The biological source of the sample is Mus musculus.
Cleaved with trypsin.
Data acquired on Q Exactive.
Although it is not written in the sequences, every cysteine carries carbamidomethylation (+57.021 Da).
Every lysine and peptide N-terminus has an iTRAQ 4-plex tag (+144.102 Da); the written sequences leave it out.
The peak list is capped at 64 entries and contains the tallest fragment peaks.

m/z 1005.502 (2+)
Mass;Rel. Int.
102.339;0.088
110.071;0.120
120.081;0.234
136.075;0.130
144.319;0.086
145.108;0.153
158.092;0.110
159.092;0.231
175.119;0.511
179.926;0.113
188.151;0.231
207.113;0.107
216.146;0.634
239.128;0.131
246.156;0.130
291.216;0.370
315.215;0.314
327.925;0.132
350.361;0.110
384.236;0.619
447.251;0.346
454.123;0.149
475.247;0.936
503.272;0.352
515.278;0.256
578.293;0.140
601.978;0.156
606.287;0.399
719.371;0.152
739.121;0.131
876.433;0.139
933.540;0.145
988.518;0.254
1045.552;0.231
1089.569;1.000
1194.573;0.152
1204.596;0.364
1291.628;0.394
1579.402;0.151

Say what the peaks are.
175.119 -> y1 | 246.156 -> y2 | 503.272 -> y4 | 988.518 -> y9 | 1089.569 -> y10 | 1204.596 -> y11 | 1291.628 -> y12 | 216.146 -> b1 | 315.215 -> b2 | 475.247 -> b3 | 606.287 -> b4 | 719.371 -> b5 | 158.092 -> y1-NH3 | 188.151 -> a1 | 447.251 -> a3 | 578.293 -> a4 | 159.092 -> immonium W | 145.108 -> tag ion

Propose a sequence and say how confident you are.
AVCMLSN(+0.98)TTAIAEAWAR
P(correct): 0.99
Could also be: none

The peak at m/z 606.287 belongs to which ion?
The peak at m/z 606.287 comes from b4, that is, the first 4 residues (AVCM), charge 1+.

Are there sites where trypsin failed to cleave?
Missed sites: 0.